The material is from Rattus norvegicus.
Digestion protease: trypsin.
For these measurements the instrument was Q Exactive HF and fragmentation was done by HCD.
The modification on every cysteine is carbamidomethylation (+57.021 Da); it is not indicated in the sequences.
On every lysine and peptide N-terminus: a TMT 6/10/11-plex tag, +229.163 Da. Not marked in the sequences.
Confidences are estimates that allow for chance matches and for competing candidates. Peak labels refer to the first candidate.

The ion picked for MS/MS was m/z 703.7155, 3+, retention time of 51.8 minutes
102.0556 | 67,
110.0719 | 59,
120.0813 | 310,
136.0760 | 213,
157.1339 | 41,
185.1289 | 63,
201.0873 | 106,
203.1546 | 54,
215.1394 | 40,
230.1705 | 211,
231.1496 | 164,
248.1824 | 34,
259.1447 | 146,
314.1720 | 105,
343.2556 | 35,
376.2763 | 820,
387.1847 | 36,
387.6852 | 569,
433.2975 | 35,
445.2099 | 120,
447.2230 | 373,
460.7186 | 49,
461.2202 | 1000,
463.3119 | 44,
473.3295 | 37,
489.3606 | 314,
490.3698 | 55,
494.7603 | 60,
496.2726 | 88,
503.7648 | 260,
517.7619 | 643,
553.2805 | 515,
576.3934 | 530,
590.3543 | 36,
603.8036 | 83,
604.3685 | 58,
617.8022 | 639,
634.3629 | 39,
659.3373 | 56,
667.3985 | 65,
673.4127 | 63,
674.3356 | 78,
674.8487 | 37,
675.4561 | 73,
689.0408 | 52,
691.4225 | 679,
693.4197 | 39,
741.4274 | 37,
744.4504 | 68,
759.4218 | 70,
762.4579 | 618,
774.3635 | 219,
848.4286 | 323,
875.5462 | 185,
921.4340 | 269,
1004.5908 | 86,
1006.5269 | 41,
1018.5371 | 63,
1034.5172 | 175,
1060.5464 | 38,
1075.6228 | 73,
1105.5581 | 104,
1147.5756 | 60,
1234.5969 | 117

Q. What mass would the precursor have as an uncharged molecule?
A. First m/z − 1.00728, then × 3: 2108.125 Da.

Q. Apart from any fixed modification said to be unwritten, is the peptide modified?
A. None to report.

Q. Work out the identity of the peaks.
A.
- y1 +K, 376.2763
- y2 +L, 489.3606
- y3 +S, 576.3934
- y4 +D, 691.4225
- y5 +A, 762.4579
- y6 +L, 875.5462
- y7 +E, 1004.5908
- y8 +A, 1075.6228
- b2 +EH, 496.2726
- b3 +Y, 659.3373
- b4 +D, 774.3635
- b4++, 387.6852
- b5 +F, 921.4340
- b5++, 461.2202
- b6 +L, 1034.5172
- b6++, 517.7619
- b7 +A, 1105.5581
- b7++, 553.2805
- b8 +E, 1234.5969
- b8++, 617.8022
- y4-H2O, 673.4127
- y5-H2O, 744.4504
- a6, 1006.5269
- int(LA-CO), 157.1339
- int(LA), 185.1289
- int(AE), 201.0873
- int(LAE), 314.1720
- int(DFLA), 447.2230
- imm. E, 102.0556
- imm. H, 110.0719
- imm. F, 120.0813
- imm. Y, 136.0760
- cleaved tag, 230.1705

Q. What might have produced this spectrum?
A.
* EHYDFLAELADSLK [0.99]

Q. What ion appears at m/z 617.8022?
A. The annotation at m/z 617.8022 is b8++, which stands for the first 8 residues (EHYDFLAE), charge 2+.

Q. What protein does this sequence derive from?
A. Metalloreductase STEAP4 (Steap4, Q4V8K1), residues 84 to 97.